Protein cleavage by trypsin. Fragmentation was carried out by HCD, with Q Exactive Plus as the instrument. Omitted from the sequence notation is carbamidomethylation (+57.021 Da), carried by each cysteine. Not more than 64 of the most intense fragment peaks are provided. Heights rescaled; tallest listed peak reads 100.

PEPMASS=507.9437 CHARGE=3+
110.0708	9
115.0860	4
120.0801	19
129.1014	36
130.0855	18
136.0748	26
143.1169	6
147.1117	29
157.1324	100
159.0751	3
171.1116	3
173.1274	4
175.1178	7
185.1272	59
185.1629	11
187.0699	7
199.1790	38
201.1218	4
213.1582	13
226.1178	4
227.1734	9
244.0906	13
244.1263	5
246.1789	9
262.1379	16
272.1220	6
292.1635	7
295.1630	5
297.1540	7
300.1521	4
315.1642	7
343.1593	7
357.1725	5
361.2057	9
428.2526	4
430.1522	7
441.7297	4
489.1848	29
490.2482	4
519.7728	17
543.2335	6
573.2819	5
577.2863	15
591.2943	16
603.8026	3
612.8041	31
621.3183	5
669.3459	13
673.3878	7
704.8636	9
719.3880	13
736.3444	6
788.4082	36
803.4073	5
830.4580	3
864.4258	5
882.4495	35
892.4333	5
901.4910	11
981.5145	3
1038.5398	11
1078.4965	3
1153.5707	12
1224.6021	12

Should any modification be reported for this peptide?
Yes, record deamidation on N5.

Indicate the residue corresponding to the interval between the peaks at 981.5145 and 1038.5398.
The separation is 57.0253, consistent with glycine (G) at residue mass 57.0215.

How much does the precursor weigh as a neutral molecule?
1520.809 Da, the result of (m/z minus 1.00728) times 3.

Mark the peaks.
129.10 → y1-H2O
130.09 → y1-NH3
136.07 → immonium Y
147.11 → y1
157.13 → a2
159.08 → internal AN[Deamidated]-CO
185.13 → b2
187.07 → internal AN[Deamidated]
244.09 → internal AN[Deamidated]G
244.13 → y2-H2O
262.14 → y2
272.12 → internal N[Deamidated]GV
292.16 → internal YK
300.15 → internal IAN[Deamidated]
343.16 → internal AN[Deamidated]GV
357.17 → internal IAN[Deamidated]G
361.21 → y3
441.73 → y7++
490.25 → y4
519.77 → y9++
573.28 → y5-H2O
577.29 → y10++
591.29 → y5
603.80 → y11-H2O++
612.80 → y11++
669.35 → y12++
704.86 → y13++
719.39 → y6
882.45 → y7
981.51 → y8
1038.54 → y9
1153.57 → y10
1224.60 → y11

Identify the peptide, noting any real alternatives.
LAIAN[Deamidated]GVYKTEVDK (confidence 0.99)

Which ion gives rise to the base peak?
The identity of the m/z 157.1324 peak is a2: the first 2 residues (LA), charge 1+, minus CO.

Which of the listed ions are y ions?
y1, y2, y3, y4, y5, y6, y7, y8, y9, y10, y11, y12 and y13.